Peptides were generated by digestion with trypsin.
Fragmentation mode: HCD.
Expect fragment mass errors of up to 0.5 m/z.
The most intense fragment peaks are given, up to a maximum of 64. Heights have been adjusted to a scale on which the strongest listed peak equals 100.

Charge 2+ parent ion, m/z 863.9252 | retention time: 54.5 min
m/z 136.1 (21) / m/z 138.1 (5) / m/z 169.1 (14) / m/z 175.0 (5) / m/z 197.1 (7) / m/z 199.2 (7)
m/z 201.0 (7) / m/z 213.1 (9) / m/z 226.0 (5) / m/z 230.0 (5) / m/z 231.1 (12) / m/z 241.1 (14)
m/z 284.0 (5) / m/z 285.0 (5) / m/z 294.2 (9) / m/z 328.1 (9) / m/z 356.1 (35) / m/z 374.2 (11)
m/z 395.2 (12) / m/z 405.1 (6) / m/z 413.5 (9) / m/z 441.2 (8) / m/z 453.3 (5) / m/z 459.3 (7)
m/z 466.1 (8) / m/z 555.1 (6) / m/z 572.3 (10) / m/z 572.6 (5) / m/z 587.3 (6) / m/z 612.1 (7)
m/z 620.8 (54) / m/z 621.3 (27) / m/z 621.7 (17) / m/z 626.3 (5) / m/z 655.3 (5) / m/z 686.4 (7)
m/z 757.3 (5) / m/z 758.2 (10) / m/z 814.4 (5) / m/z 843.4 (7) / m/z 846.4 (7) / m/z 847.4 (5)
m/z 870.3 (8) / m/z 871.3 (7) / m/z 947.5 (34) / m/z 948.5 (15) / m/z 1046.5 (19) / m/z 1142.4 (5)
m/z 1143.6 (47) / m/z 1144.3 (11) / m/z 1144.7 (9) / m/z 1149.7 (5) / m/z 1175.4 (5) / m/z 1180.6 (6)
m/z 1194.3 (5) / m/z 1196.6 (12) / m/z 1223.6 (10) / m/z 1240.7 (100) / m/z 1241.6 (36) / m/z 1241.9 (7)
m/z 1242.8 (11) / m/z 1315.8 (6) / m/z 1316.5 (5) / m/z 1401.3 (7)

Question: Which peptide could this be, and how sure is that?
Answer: EEDIPPVTC(+57.02)VQNGLR (prob. 99%)

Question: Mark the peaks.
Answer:
- y11, 1240.7
- y11++, 620.8
- y10, 1143.6
- y11 M+1, 1241.6
- b3-H2O, 356.1
- y8, 947.5
- y9, 1046.5
- y8 M+1, 948.5
- b2-H2O, 241.1
- a2, 231.1
- b3, 374.2
- y11-NH3, 1223.6
- y10++, 572.3
- y3-NH3, 328.1
- y4-H2O, 441.2
- y4, 459.3
- y6, 686.4
- y7, 846.4
- y5, 587.3
- y1, 175.0

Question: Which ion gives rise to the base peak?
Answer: m/z 1240.7 is due to y11, that is, the last 11 residues (PPVTCVQNGLR), charge 1+.